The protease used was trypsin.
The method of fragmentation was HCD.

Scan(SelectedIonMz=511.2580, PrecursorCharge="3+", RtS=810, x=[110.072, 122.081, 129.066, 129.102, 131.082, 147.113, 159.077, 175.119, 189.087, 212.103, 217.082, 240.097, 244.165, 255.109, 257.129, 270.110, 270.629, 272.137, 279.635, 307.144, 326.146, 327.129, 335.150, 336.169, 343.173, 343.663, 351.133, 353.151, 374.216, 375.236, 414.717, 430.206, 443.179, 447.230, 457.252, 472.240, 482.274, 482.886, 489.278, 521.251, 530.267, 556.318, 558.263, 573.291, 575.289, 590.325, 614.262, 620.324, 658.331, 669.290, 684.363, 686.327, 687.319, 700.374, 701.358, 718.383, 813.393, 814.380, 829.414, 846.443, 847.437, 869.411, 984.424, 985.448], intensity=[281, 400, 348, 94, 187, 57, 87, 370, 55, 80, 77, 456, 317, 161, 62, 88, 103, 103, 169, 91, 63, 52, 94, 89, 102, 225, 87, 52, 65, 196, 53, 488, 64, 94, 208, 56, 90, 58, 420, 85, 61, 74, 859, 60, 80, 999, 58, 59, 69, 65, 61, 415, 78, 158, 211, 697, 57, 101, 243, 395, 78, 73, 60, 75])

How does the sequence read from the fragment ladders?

The precursor is at m/z 511.2580, its charge is 3+, and its neutral mass is 1530.752 Da.

y series | from C-terminus | start H2O + H+ (19.018):
y1 175.119: +156.101 = R
y3 375.236: +200.117 = possibly L/I + S, or T + V (order not shown)
y4 489.278: +114.042 = N
y5 590.325: +101.047 = T
y6 718.383: +128.058 = Q
y7 846.443: +128.060 = Q
From: last y ion; to: whole peptide (MH+); difference: 685.32 = a stretch that the mass alone does not identify

b ions in order from the N-terminus, measured from a proton (1.007):
b2 272.137: +271.130 = possibly D + R (order not shown)
b3 343.173: +71.036 = A
b4 430.206: +87.033 = S
b5 558.263: +128.057 = Q
b6 686.327: +128.064 = Q
b7 814.380: +128.053 = Q

So far the sequence reads {271.130}ASQQQQTN{200.117}R, with masses in place of the unread parts.

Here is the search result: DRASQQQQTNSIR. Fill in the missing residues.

DR accounts for the 271.130 gap (calc. 271.128).
SI accounts for the 200.117 gap (calc. 200.116).
Calculated mass 1530.750 Da; observed 1530.752 Da.

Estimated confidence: 99%
Peaks accounted for: 131.082 internal-AS-CO, 159.077 internal-AS, 175.119 y1+, 255.109 b2-NH3+, 270.629 b5-H2O++, 272.137 b2+, 279.635 b5++, 326.146 b3-NH3+, 335.150 b6-NH3++, 343.173 b3+, 343.663 b6++, 375.236 y3+, 414.717 y7-H2O++, 430.206 b4+, 489.278 y4+, 530.267 a5+, 558.263 b5+, 590.325 y5+, 658.331 a6+, 669.290 b6-NH3+, 686.327 b6+, 700.374 y6-H2O+, 701.358 y6-NH3+, 718.383 y6+, 814.380 b7+, 829.414 y7-NH3+, 846.443 y7+